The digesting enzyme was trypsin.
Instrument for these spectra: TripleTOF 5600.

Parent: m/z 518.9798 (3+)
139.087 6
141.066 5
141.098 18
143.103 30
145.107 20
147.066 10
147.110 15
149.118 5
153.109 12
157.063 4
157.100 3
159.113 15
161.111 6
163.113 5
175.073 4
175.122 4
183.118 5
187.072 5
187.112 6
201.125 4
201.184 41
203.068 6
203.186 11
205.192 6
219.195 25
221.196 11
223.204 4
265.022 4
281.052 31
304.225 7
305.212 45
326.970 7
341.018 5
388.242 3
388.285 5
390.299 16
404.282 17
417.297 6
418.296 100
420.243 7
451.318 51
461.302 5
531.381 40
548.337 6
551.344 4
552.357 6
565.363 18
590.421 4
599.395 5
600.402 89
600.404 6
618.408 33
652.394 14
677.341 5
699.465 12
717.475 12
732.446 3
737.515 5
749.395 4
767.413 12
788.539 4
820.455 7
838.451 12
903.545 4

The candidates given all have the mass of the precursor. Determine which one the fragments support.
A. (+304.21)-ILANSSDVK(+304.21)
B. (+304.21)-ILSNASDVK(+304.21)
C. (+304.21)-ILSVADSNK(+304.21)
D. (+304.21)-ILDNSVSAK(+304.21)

(C)

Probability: 99%
Fragment annotation: {"int. DS-CO": 175.073, "int. AD": 187.072, "int. LS": 201.125, "int. DS": 203.068, "tag ion": 305.212, "a1": 390.299, "b1": 418.296, "y1": 451.318, "b2": 531.381, "y2-NH3": 548.337, "y2": 565.363, "a3": 590.421, "b3-H2O": 600.402, "b3": 618.408, "y3": 652.394, "b4-H2O": 699.465, "b4": 717.475, "y4-H2O": 749.395, "y4": 767.413, "y5-H2O": 820.455, "y5": 838.451, "b6": 903.545}